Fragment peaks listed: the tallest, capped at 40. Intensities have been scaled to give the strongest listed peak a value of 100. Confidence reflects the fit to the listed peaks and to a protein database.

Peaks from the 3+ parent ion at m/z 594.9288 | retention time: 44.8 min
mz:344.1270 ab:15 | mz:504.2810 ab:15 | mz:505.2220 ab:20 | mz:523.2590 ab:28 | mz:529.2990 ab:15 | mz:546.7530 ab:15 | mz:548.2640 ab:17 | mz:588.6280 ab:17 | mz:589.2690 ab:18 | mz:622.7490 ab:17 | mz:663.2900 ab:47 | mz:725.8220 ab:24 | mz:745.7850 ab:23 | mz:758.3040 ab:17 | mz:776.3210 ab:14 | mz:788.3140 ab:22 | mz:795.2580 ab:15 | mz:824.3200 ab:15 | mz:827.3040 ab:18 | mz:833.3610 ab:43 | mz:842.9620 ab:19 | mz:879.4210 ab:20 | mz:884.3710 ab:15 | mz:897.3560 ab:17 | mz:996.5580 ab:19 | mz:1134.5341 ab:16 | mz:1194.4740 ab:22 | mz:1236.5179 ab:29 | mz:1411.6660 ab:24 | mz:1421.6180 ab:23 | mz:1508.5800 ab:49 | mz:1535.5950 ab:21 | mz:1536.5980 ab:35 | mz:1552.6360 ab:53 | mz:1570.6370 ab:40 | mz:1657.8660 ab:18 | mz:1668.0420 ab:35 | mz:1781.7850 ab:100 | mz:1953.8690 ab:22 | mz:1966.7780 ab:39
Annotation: -
Candidate: unknown

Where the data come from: Organism: Homo sapiens. The sample: material: esophageal biopsy. The enzyme used for digestion was trypsin. The instrument was timsTOF Pro 2.